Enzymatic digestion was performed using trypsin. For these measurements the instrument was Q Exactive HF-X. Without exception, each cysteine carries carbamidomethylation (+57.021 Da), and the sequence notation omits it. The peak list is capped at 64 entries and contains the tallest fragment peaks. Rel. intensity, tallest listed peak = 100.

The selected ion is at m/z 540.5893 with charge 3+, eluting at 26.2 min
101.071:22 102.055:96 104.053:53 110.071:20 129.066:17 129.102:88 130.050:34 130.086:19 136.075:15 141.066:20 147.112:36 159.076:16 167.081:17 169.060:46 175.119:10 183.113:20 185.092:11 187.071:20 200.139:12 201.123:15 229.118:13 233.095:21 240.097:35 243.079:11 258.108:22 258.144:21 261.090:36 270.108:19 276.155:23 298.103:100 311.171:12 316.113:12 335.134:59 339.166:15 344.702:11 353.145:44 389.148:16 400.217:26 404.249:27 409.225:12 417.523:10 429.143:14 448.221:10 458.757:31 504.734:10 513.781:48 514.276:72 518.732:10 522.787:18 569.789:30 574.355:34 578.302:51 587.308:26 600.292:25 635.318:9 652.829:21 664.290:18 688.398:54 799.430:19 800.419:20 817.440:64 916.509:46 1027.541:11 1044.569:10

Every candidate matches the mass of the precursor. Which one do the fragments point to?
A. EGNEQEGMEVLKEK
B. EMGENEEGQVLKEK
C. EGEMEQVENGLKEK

Pick C, EGEMEQVENGLKEK. Number of matched b and y ions: 4 for A, 5 for B and 16 for C.

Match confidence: 0.99
Explained peaks: 101.071 is Imm-Q; 102.055 is a1; 104.053 is Imm-M; 129.102 is y1-H2O; 130.086 is y1-NH3; 147.112 is y1; 159.076 is a2; 169.060 is b2-H2O; 187.071 is b2; 201.123 is int VE-CO; 229.118 is int VE; 233.095 is int EM-CO; 240.097 is int EQ-H2O; 243.079 is int EM-H2O; 258.108 is int EQ; 258.144 is y2-H2O; 261.090 is int EM; 276.155 is y2; 298.103 is b3-H2O; 316.113 is b3; 344.702 is y6^2; 389.148 is int MEQ; 400.217 is y7-H2O^2; 404.249 is y3; 409.225 is y7^2; 429.143 is b4-H2O; 458.757 is y8^2; 513.781 is y9-H2O^2; 514.276 is y9-NH3^2; 522.787 is y9^2; 574.355 is y5; 578.302 is y10-H2O^2; 587.308 is y10^2; 652.829 is y11^2; 664.290 is b12-NH3^2; 688.398 is y6; 799.430 is y7-H2O; 800.419 is y7-NH3; 817.440 is y7; 916.509 is y8; 1027.541 is y9-NH3; 1044.569 is y9